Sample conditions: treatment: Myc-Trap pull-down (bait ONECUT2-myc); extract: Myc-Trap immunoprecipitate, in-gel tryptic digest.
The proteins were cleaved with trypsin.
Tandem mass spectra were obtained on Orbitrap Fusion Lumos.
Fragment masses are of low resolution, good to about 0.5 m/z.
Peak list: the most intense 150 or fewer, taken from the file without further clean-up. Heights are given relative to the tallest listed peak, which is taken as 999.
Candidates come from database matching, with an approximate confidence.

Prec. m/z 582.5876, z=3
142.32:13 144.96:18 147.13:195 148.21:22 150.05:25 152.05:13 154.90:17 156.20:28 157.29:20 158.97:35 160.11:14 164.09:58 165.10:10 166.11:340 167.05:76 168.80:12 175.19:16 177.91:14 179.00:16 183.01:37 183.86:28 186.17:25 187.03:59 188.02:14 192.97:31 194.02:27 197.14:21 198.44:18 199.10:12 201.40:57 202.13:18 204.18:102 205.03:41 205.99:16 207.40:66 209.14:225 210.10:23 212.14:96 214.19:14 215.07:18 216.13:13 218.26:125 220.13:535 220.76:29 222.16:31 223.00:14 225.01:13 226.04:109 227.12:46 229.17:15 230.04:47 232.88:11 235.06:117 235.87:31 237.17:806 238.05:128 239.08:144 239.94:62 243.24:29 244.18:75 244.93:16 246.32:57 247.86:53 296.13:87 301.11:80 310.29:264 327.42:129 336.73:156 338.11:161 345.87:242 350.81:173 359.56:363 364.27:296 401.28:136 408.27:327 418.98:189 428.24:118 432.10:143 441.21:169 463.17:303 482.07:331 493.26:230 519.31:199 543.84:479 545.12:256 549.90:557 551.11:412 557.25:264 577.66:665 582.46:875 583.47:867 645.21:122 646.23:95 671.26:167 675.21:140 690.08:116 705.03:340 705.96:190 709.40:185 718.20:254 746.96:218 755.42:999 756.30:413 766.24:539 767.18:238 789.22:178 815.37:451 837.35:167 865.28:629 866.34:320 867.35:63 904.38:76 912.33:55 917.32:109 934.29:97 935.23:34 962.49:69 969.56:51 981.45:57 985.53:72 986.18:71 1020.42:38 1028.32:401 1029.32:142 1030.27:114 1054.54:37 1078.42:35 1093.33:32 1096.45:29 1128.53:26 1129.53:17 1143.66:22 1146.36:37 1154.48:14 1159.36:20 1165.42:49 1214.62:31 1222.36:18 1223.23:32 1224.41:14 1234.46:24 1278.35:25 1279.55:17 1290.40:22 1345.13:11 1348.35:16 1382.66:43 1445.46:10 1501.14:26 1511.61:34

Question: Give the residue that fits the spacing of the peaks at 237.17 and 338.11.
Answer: Peak-to-peak difference 100.94; matches threonine (T), residue mass 101.05.

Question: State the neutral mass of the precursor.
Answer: Taking the proton mass 1.00728 off the m/z and then multiplying by 3 gives 1744.741 Da.

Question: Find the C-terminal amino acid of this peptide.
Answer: That is lysine (K).

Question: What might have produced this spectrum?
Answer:
1. VHTGEGHYVC[+57.0215]NQC[+57.0215]GK (confidence 0.99)

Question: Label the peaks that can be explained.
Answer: 147.13 [y_1], 186.17 [y_2-H2O], 187.03 [y_2-NH3], 204.18 [y_2], 209.14 [a_2], 237.17 [b_2], 338.11 [b_3], 350.81 [b_7-H2O(2+)], 359.56 [b_7(2+)], 364.27 [y_3], 408.27 [y_10(3+)], 418.98 [b_11(3+)], 432.10 [b_8-H2O(2+)], 441.21 [b_8(2+)], 549.90 [y_14(3+)], 705.03 [y_12(2+)], 718.20 [b_7], 755.42 [y_13(2+)], 766.24 [y_6], 767.18 [y_6 13C], 865.28 [y_7], 866.34 [y_7 13C], 962.49 [b_9-H2O], 1028.32 [y_8], 1029.32 [y_8 13C], 1165.42 [y_9], 1382.66 [b_12]

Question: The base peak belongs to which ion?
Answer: Assignment for m/z 755.42: y_13(2+), i.e. the last 13 residues (TGEGHYVCNQCGK), charge 2+.

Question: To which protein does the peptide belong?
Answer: Zinc finger protein 557 (ZNF557, Q8N988), residues 278 to 292.

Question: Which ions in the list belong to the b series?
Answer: b2, b3, b7, b8, b11 and b12.

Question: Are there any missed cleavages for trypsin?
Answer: None.